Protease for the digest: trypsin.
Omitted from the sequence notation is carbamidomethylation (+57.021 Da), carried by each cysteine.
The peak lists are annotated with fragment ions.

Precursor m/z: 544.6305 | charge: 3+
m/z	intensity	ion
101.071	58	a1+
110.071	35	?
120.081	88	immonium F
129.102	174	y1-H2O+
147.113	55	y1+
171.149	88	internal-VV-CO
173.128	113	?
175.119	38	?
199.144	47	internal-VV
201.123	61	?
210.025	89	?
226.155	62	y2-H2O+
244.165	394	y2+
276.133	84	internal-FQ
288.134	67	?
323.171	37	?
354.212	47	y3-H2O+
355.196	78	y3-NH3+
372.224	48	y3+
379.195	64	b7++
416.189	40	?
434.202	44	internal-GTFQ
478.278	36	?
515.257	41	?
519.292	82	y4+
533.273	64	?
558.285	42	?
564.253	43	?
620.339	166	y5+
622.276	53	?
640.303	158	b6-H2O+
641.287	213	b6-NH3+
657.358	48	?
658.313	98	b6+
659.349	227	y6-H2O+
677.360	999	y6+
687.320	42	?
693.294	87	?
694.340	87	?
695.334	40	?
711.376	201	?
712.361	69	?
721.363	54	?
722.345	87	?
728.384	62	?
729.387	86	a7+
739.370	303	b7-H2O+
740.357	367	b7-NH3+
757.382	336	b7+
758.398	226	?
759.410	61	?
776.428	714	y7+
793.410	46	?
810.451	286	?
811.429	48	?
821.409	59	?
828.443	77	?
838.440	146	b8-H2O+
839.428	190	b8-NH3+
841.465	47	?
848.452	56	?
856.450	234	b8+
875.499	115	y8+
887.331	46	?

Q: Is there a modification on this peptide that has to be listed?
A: No, none to report.

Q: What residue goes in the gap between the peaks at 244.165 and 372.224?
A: They sit 128.059 apart, and that matches glutamine (Q) (residue mass 128.059).

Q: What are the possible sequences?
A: QANKTDVVVGTFQPK
Probability correct: 99%
Other possibilities: none